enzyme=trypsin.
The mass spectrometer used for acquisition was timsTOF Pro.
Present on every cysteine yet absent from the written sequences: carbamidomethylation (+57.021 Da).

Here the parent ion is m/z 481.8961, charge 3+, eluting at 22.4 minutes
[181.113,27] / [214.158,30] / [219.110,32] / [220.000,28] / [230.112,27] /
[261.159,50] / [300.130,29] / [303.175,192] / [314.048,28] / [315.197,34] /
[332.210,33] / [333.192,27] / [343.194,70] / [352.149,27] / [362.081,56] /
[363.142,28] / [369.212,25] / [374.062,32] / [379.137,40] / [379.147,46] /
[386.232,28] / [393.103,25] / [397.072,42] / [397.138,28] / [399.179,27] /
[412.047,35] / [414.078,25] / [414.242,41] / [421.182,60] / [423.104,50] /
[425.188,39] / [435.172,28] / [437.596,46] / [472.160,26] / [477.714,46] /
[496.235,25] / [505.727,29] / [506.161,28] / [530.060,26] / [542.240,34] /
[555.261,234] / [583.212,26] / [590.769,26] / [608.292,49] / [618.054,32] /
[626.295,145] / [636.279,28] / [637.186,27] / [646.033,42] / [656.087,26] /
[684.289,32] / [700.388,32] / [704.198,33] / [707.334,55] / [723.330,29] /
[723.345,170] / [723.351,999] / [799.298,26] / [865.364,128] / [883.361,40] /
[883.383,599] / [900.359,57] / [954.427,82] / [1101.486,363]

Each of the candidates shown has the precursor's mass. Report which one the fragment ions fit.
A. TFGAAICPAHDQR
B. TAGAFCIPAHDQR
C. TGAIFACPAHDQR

The answer is C.

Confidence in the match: very high
Peak identities: 723.351 [y_6], 883.383 [y_7], 1101.486 [y_9], 555.261 [y_4], 303.175 [y_2], 626.295 [y_5], 865.364 [y_7-H2O], 954.427 [y_8], 343.194 [b_4], 421.182 [int(PAHD)], 261.159 [int(IF)], 608.292 [y_5-H2O], 477.714 [y_8(2+)], 542.240 [y_9-H2O(2+)], 219.110 [int(FA)], 230.112 [b_3]